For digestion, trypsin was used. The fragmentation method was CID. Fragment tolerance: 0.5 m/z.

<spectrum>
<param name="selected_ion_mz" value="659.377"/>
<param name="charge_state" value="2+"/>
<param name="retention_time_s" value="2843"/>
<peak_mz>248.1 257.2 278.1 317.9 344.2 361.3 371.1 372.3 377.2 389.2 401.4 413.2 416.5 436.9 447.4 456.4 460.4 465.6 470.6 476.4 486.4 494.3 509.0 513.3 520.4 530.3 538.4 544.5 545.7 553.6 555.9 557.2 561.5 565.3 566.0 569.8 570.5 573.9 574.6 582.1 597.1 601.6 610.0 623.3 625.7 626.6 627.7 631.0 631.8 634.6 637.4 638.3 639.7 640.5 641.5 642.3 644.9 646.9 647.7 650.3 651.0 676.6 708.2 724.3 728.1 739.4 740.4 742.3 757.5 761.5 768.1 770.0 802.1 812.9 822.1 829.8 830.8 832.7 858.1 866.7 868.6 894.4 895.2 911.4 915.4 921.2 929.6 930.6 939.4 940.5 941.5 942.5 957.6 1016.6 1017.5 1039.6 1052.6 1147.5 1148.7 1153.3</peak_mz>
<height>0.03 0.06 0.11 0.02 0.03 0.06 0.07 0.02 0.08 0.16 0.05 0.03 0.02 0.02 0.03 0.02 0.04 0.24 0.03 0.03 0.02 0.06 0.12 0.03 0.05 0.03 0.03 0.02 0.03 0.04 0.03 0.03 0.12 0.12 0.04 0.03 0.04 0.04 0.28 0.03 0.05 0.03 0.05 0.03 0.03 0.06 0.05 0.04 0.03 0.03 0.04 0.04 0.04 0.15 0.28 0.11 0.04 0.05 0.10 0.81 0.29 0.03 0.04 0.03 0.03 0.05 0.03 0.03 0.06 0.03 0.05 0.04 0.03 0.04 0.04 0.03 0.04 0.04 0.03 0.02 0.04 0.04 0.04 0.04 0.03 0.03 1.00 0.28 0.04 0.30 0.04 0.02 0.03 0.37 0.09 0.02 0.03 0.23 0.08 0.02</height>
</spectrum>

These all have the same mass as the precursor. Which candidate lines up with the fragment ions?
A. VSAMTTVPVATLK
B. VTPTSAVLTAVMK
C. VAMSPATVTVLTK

C. Tally of matched b and y ions: 8 for A, 10 for B and 20 for C.

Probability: 99%
Fragment assignments: y2 at 248.1; y4 at 460.4; y5 at 561.5; y7 at 761.5; y9 at 929.6; y9++ at 465.6; y10 at 1016.6; y10++ at 509.0; y11 at 1147.5; y11++ at 574.6; b4 at 389.2; b6 at 557.2; b8 at 757.5; y3-NH3 at 344.2; y11-H2O++ at 565.3; b4-H2O at 371.1; b8-H2O at 739.4; b11-H2O at 1052.6; p-H2O++ at 650.3; b4-H2O M+1 at 372.3; b8-H2O M+1 at 740.4; y9 M+1 at 930.6; y10 M+1 at 1017.5; y11 M+1 at 1148.7